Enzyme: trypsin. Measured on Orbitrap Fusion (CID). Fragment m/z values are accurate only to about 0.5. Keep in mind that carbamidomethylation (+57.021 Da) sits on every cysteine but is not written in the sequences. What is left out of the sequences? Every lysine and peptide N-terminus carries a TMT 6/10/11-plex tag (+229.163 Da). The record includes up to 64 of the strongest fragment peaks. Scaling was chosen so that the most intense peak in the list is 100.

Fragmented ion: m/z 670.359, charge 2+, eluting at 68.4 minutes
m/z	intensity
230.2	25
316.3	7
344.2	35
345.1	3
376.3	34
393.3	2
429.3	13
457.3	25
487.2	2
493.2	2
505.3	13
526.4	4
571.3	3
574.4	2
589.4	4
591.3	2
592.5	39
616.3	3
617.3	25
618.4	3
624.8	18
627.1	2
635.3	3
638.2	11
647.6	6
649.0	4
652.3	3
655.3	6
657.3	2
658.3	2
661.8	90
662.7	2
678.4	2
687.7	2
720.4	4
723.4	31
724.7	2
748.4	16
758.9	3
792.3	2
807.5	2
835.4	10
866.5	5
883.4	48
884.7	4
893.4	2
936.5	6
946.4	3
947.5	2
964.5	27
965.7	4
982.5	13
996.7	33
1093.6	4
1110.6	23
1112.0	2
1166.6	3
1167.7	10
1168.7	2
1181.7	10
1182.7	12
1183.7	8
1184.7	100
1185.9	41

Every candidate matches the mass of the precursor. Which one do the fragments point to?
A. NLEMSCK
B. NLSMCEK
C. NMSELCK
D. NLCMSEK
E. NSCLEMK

D
Matches (b and y ions) = 6 for A, 8 for B, 5 for C, 12 for D and 5 for E.

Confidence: very strong, 99%
Fragment ions: [(376.3, "y1"), (505.3, "y2"), (592.5, "y3"), (723.4, "y4"), (883.4, "y5"), (996.7, "y6"), (344.2, "b1"), (457.3, "b2"), (617.3, "b3"), (748.4, "b4"), (835.4, "b5"), (964.5, "b6"), (574.4, "y3-18"), (866.5, "y5-17"), (946.4, "b6-18"), (316.3, "a1"), (429.3, "a2"), (589.4, "a3"), (720.4, "a4"), (807.5, "a5"), (936.5, "a6"), (661.8, "p-18(2+)"), (618.4, "b3 M+1"), (965.7, "b6 M+1")]